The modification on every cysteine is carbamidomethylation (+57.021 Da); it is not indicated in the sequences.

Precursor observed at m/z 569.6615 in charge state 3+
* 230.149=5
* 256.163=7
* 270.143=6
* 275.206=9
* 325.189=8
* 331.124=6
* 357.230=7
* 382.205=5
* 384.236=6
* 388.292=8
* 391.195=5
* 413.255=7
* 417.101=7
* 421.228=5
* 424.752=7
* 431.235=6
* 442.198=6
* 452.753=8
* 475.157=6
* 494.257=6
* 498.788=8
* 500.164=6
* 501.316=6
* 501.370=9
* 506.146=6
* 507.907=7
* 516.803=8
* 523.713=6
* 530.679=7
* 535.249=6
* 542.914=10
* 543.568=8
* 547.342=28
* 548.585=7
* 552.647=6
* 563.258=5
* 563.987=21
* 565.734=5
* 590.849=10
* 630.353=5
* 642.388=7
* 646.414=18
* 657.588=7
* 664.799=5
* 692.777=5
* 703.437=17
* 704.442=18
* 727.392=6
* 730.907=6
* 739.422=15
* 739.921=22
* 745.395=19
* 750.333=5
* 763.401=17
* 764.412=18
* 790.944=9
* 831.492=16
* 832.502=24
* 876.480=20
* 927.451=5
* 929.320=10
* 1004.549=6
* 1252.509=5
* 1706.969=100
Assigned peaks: y2 275.206, y3 388.292, y4 501.370, y6 703.437, y7 831.492, y13^2 739.422, b2 230.149, b7 763.401, b7^2 382.205, b8 876.480, b9 1004.549, y13-NH3^2 730.907, b3-NH3 270.143, b7-H2O 745.395, b9-NH3^2 494.257, precursor-NH3^3 563.987, precursor 1706.969, internal QSD 331.124, y13^2 M+1 739.921
Ranked matches:
#1 TKGLEFSLQSDIIKK (near certain)
Mods: none
Calculated monoisotopic mass: 1705.9614 Da
Explained intensity: 46%
Backbone bonds with an ion: 7 of 14
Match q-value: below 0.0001
Neutral mass: 1705.963 Da

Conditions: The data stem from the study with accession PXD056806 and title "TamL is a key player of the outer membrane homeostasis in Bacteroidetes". Source organism: Flavobacterium johnsoniae. Proteins were subjected to digestion with trypsin. The instrument used was timsTOF Pro.